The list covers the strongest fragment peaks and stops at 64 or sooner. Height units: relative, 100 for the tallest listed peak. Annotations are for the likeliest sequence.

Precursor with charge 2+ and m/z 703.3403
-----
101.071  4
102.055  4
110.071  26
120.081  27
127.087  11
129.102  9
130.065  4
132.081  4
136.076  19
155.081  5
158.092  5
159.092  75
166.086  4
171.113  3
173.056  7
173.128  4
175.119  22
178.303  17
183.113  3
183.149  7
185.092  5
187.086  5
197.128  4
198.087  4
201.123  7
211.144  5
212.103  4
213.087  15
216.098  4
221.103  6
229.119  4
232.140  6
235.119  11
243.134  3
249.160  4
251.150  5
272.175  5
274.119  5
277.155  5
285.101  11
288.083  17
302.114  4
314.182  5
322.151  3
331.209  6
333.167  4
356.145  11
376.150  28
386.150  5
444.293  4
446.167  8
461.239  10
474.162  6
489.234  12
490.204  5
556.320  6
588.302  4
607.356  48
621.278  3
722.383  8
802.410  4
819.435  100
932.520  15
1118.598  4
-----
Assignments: y(1) 175.12 | y(2) 232.14 | y(3) 331.21 | y(4) 444.29 | y(5) 607.36 | y(6) 722.38 | y(7) 819.44 | y(8) 932.52 | y(9) 1118.60 | b(2) 173.06 | b(3) 288.08 | b(4) 474.16 | y(1)-NH3 158.09 | y(3)-NH3 314.18 | y(7)-NH3 802.41 | a(4) 446.17 | internal LP-CO 183.15 | internal PD-CO 185.09 | internal LP 211.14 | internal PD 213.09 | internal YI-CO 249.16 | internal DW-CO 274.12 | internal YI 277.16 | internal DW 302.11 | internal PDY 376.15 | internal LPDY 489.23 | internal PDYIV 588.30 | imm Y 136.08 | imm W 159.09
Rank 1: DGDWLPDYIVGR 99%
Chemical formula: C64H92N16O20 | Theoretical neutral mass: 1404.6674 Da | Precursor error: -0.9 ppm | Intensity explained: 65% | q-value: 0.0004 | Precursor neutral mass: 1404.666 Da

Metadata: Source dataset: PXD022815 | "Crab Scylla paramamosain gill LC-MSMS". Species sampled: Scylla paramamosain. Enzymatic digestion was performed using trypsin. Fragmentation was carried out by HCD, with Orbitrap Fusion Lumos as the instrument.